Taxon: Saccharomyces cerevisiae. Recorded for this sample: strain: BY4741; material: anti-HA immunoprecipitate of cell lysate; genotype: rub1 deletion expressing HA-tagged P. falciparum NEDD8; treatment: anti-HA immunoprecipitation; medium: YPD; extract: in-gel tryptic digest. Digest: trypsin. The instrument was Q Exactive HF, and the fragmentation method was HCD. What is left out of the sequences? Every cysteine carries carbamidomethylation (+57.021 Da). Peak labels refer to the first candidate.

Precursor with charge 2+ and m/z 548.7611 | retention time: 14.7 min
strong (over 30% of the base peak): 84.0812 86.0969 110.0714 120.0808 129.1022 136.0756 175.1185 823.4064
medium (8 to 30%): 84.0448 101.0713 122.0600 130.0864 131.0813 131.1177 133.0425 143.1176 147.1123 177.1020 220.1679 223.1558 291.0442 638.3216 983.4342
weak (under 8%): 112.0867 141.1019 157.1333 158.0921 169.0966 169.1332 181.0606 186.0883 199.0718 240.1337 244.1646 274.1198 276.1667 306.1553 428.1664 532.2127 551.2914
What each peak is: 84.0448 -> imm Q-NH3; 86.0969 -> imm L/I; 101.0713 -> imm Q; 112.0867 -> imm R-NH3; 120.0808 -> imm F; 133.0425 -> imm C(cam); 158.0921 -> y1-NH3; 175.1185 -> y1; 274.1198 -> b2; 276.1667 -> y2; 551.2914 -> y4; 638.3216 -> y5; 823.4064 -> y7; 983.4342 -> y8
Putative peptide: ICGQSFQTR (very high)
Mods: only the fixed ones
Monoisotopic mass: 1095.5131 Da
Precursor error: -5.0 ppm
Matched intensity: 46%
Cleavages seen: 6 of 8
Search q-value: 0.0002
From protein: Transcription elongation factor 1 (ELF1, P36053)
Neutral mass: 1095.508 Da
Stretches of unproven order: G3-Q4, F6-Q7